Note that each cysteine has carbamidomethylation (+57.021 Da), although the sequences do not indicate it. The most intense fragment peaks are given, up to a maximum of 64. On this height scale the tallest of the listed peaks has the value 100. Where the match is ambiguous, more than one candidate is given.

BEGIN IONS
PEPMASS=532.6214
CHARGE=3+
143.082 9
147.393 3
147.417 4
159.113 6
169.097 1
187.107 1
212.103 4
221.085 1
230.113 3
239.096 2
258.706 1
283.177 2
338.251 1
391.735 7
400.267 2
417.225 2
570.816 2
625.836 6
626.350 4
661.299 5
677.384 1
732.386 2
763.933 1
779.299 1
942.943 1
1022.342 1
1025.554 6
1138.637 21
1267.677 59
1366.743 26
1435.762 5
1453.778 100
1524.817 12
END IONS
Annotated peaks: 400.27: y3 +KPR, 391.74: y6++ +RPE, 1025.55: y8 +QD, 1138.64: y9 +L, 1267.68: y10 +E, 1366.74: y11 +V, 1453.78: y12 +S, 1524.82: y13 +A, 143.08: b2 +AA, 230.11: b3 +S, 625.84: y10-NH3++, 1435.76: y12-H2O, 212.10: b3-H2O, 159.11: internal SV-CO, 169.10: internal SV-H2O, 187.11: internal SV
Sequence: AASVELQDRPEKPR
Conf.: 99%
Modifications: none
Theoretical neutral mass: 1594.8427 Da
Matched intensity: 89%
Bond coverage: 8 of 13
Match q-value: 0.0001
From protein: Uncharacterized protein LOC113502786 isoform X1 (LOC113502786, A0A7E5WHV9)
Protein's organism: Trichoplusia ni
Measured neutral mass: 1594.842 Da
Order not shown by the fragments: Q7-D8, R9-E11, K12-R14

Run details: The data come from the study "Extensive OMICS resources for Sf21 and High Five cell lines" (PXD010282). Species listed for the study: Spodoptera frugiperda and Trichoplusia ni. The sample: strain: High Five; material: cells; extract: tryptic peptides, high pH reversed-phase prefractionated; method: MaxQuant Andromeda peak list, HCD FTMS. The proteins underwent trypsin digestion. Fragment peaks have been charge-reduced to 1+ wherever their charge could be determined.